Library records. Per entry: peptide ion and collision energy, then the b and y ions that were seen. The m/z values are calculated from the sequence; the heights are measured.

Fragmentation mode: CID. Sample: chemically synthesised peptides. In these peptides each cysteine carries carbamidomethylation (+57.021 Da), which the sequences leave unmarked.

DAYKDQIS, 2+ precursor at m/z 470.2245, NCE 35
187.071	160	b2
219.134	40	y2
347.193	10	y3
350.135	100	b3
361.161	80	b6(2+)
377.193	80	y6(2+)
412.711	20	y7(2+)
417.703	999	b7(2+)
462.219	250	y4
590.314	200	y5
593.257	10	b5
721.315	609	b6
753.378	450	y6
834.399	480	b7

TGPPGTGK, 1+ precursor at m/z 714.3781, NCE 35
305.182	20	y3
353.182	30	b4
362.203	20	y4
410.203	50	b5
459.256	150	y5
511.251	70	b6
556.309	999	y6
568.273	40	b7
613.330	70	y7

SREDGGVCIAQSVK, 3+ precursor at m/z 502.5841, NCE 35
147.113	50	y1
187.095	20	b3(2+)
231.140	20	y4(2+)
244.140	30	b2
246.181	80	y2
266.658	30	y5(2+)
301.630	20	b6(2+)
323.200	160	y6(2+)
333.213	350	y3
351.164	450	b7(2+)
373.183	40	b3
403.215	969	y7(2+)
431.180	899	b8(2+)
452.750	110	y8(2+)
461.272	430	y4
481.260	130	y9(2+)
487.722	709	b9(2+)
488.210	450	b4
509.771	20	y10(2+)
523.240	340	b10(2+)
532.309	999	y5
545.231	20	b5
567.285	10	y11(2+)
587.269	340	b11(2+)
602.253	250	b6
630.786	450	b12(2+)
631.806	120	y12(2+)
645.393	839	y6
680.320	759	b13(2+)
701.321	699	b7
709.856	50	y13(2+)
805.424	689	y7
861.352	170	b8
974.436	20	b9

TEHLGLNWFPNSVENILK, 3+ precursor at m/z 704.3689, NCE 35
476.238	80	b8(2+)
487.324	20	y4
507.285	999	y9(2+)
549.772	230	b9(2+)
580.819	110	y10(2+)
598.298	30	b10(2+)
616.366	60	y5
651.346	40	b6
655.320	30	b11(2+)
673.859	20	y11(2+)
715.435	40	y6
730.880	20	y12(2+)
748.370	40	b13(2+)
765.389	40	b7
802.467	60	y7
812.891	10	b14(2+)
869.913	10	b15(2+)
916.510	60	y8
926.455	40	b16(2+)
951.468	150	b8
982.997	50	b17(2+)
1013.563	769	y9
1098.537	320	b9
1160.631	30	y10

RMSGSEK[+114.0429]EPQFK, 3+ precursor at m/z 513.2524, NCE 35
147.113	10	y1
260.150	30	y4(2+)
288.149	60	b2
294.181	210	y2
375.181	60	b3
422.240	50	y3
432.202	150	b4
445.711	569	b7(2+)
519.234	699	b5
553.777	20	y8(2+)
558.759	30	b9(2+)
582.288	10	y9(2+)
622.788	200	b10(2+)
625.804	30	y10(2+)
648.335	999	y5
696.322	190	b11(2+)
890.473	70	y6
1019.516	20	y7

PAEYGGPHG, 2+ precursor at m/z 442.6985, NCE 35
169.097	380	b2
213.098	50	y2
294.132	30	y6(2+)
298.140	350	b3
310.151	40	y3
358.654	10	y7(2+)
367.172	110	y4
394.172	50	y8(2+)
405.182	589	b8(2+)
424.194	589	y5
461.203	140	b4
518.225	50	b5
575.246	30	b6
587.257	629	y6
672.299	30	b7
716.300	999	y7
787.337	450	y8

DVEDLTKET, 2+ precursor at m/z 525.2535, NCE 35
215.103	191	b2
249.108	191	y2
344.145	106	b3
377.203	191	y3
401.203	64	b7(2+)
418.206	85	y7(2+)
459.172	914	b4
465.724	617	b8(2+)
467.740	128	y8(2+)
478.251	340	y4
572.256	255	b5
591.335	170	y5
673.304	446	b6
706.362	255	y6
801.399	531	b7
835.404	425	y7
930.441	999	b8

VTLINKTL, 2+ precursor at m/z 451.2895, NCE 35
132.102	35	y1
201.123	306	b2
233.150	106	y2
314.207	59	b3
335.218	12	b6(2+)
351.231	141	y6(2+)
361.245	24	y3
385.742	282	b7(2+)
401.755	35	y7(2+)
427.292	176	b4
475.287	282	y4
541.334	24	b5
588.372	400	y5
669.429	141	b6
701.456	999	y6
770.477	317	b7
802.503	82	y7